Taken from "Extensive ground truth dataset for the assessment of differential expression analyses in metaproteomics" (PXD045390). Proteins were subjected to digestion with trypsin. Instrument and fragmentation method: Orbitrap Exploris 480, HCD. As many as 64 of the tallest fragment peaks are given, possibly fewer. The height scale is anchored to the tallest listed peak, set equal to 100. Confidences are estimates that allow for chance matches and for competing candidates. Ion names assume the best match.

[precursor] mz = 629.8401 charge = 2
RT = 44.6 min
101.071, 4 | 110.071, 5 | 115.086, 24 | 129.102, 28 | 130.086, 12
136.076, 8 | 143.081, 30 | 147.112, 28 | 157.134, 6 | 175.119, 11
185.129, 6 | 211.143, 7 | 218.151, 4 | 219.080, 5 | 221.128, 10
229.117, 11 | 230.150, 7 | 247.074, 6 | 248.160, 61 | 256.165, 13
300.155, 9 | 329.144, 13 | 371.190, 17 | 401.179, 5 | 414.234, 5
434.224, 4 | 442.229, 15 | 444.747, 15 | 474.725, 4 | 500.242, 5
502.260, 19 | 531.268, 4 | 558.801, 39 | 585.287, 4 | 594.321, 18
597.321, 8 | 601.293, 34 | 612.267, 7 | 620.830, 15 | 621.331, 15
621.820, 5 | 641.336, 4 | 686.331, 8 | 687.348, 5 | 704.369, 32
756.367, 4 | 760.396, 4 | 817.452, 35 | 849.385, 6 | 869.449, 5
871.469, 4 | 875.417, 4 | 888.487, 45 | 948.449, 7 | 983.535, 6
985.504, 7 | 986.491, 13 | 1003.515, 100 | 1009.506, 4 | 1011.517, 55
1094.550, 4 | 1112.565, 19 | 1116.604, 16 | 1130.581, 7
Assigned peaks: 147.112: y1, 248.160: y2, 434.224: y4, 704.369: y6, 817.452: y7, 888.487: y8, 444.747: y8^2+, 1003.515: y9, 502.260: y9^2+, 1116.604: y10, 558.801: y10^2+, 594.321: y11^2+, 143.081: b2, 256.165: b3, 371.190: b4, 442.229: b5, 1011.517: b10, 1112.565: b11, 129.102: y1-H2O, 130.086: y1-NH3, 230.150: y2-H2O, 871.469: y8-NH3, 985.504: y9-H2O, 986.491: y9-NH3, 1094.550: b11-H2O, 115.086: a2, 414.234: a5, 620.830: parent-H2O^2+, 621.331: parent-NH3^2+, 157.134: int AI-CO, 185.129: int AI, 229.117: int ID, 300.155: int AID
Candidate: AAIDAINRGETK (confidence 99%)
Modified residues: none
Molecular formula: C52H91N17O19
Mass error: -1.6 ppm
Explained intensity: 77%
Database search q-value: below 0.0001
Observed mass: 1257.666 Da
Residues whose order the peaks leave open: N7-R8, G9-E10